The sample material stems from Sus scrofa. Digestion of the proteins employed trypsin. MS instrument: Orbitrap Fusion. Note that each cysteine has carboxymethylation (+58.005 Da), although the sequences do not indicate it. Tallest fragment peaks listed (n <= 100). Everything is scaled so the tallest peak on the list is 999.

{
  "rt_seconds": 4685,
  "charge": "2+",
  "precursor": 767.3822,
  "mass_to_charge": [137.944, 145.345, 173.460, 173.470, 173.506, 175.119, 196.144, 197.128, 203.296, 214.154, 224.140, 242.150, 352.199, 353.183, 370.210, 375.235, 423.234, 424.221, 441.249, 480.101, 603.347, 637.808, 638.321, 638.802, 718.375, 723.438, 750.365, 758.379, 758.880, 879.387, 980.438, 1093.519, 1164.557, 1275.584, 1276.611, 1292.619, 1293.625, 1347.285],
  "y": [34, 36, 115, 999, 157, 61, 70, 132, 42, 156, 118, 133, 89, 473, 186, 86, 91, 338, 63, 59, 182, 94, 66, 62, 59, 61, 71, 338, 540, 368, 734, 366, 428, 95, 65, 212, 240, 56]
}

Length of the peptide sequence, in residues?
It has 13 residues.

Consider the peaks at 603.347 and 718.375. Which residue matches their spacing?
The gap equals 115.028 and corresponds to aspartate (D), which has a residue mass of 115.027.

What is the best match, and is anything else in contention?
QLQALTCDVESLR (99%)

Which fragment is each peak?
175.119 y1; 214.154 a2; 224.140 b2-H2O; 242.150 b2; 352.199 b3-H2O; 353.183 b3-NH3; 370.210 b3; 375.235 y3; 423.234 b4-H2O; 424.221 b4-NH3; 441.249 b4; 603.347 y5; 637.808 y11-H2O^2; 718.375 y6; 758.379 precursor-H2O^2; 758.880 precursor-H2O^2 13C; 879.387 y7; 980.438 y8; 1093.519 y9; 1164.557 y10; 1275.584 y11-NH3; 1292.619 y11; 1293.625 y11 13C